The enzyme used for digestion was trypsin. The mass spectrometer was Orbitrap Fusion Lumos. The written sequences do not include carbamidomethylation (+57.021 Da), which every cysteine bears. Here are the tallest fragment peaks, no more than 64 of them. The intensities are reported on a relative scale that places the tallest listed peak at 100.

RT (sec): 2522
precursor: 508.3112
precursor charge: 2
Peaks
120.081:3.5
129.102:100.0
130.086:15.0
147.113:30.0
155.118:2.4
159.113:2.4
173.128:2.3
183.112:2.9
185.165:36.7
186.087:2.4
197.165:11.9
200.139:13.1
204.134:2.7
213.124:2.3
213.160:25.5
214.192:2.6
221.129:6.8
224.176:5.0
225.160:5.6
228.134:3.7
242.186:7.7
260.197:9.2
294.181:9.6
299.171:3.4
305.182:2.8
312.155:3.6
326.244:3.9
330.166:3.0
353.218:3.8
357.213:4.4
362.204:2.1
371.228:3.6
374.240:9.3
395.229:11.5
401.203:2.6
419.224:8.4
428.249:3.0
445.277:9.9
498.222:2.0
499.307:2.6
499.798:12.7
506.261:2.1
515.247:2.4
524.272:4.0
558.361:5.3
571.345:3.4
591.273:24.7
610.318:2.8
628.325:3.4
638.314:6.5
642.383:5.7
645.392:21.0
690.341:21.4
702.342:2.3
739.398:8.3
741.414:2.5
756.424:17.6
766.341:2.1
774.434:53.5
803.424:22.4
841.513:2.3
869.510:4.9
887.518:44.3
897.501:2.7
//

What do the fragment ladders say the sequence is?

The precursor appears at m/z 508.3112 with charge 2+; its neutral mass is 1014.608 Da.

Starting from water plus a proton (19.018), the y series reads from the C-terminus:
y1 147.113: +128.095 = K
y2 260.197: +113.084 = L/I
y3 374.240: +114.043 = N
y4 445.277: +71.037 = A
y5 558.361: +113.084 = L/I
y6 645.392: +87.031 = S
y7 774.434: +129.042 = E
y8 887.518: +113.084 = L/I
Interval from the last y ion to the full peptide (MH+): 128.10 = K

The b ions, taken from the N-terminus, build up from a proton (1.007):
b2 242.186: +241.179 = a gap, perhaps K + L/I
b3 371.228: +129.042 = E
b5 571.345: +200.117 = a gap, perhaps L/I + S, or T + V
b6 642.383: +71.038 = A
b7 756.424: +114.041 = N
b8 869.510: +113.086 = L/I
Step from the final b ion to the whole peptide (MH+ - H2O): 128.09 = K

The matching sequence is KLESLANLK, which has a calculated mass of 1014.607 Da. The steps do not tell L from I, so the letters chosen there are not shown by the ladders.

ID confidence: confident, 99%
Fragment matches: 129.10 is y1-18, 130.09 is y1-17, 147.11 is y1, 186.09 is int. AN, 200.14 is int. NL-28, 214.19 is a2, 224.18 is b2-18, 225.16 is b2-17, 228.13 is int. NL, 242.19 is b2, 260.20 is y2, 299.17 is int. LAN, 312.16 is int. LES-18, 330.17 is int. LES, 353.22 is b3-18, 357.21 is y3-17, 371.23 is b3, 374.24 is y3, 401.20 is int. ESLA, 428.25 is y4-17, 445.28 is y4, 499.31 is prec-18^2, 499.80 is prec-17^2, 558.36 is y5, 571.35 is b5, 642.38 is b6, 645.39 is y6, 739.40 is b7-17, 756.42 is b7, 774.43 is y7, 841.51 is a8, 869.51 is b8, 887.52 is y8